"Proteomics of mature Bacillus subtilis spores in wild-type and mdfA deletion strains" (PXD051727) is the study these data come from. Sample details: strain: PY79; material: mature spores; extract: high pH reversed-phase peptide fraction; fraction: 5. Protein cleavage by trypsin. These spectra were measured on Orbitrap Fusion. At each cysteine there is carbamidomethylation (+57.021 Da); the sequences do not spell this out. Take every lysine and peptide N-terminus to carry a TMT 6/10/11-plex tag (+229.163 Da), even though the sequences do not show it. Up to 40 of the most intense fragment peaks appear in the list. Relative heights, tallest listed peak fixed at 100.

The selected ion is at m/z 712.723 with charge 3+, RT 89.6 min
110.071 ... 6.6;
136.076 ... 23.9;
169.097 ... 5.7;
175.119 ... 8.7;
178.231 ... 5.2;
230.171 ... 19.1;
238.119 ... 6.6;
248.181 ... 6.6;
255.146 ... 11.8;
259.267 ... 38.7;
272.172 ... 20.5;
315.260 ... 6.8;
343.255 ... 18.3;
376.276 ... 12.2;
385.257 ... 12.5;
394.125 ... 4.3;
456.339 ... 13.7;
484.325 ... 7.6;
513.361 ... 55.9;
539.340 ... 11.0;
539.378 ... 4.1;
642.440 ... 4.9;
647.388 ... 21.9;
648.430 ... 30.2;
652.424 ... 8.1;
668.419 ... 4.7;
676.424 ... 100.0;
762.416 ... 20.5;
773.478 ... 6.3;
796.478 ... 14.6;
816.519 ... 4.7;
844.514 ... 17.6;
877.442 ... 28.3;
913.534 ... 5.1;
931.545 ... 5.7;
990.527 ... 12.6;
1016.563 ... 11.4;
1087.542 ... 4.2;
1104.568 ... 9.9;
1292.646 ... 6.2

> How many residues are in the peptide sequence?
Length: 17 residues.

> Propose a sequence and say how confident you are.
LLGYPASTNLDDYVLPR - almost certain

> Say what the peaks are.
676.424 is b4; 513.361 is b3; 648.430 is a4; 877.442 is y7; 136.076 is immonium Y; 647.388 is y5; 272.172 is y2; 762.416 is y6; 230.171 is whole tag; 343.255 is b1; 844.514 is b6; 456.339 is b2; 990.527 is y8; 385.257 is y3; 255.146 is y2-17; 1104.568 is y9; 175.119 is y1; 484.325 is y4; 315.260 is a1; 773.478 is b5; 1292.646 is y11; 169.097 is PA internal; 931.545 is b7; 913.534 is b7-18; 816.519 is a6; 394.125 is DDY internal; 1087.542 is y9-17

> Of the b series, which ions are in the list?
b1, b2, b3, b4, b5, b6 and b7.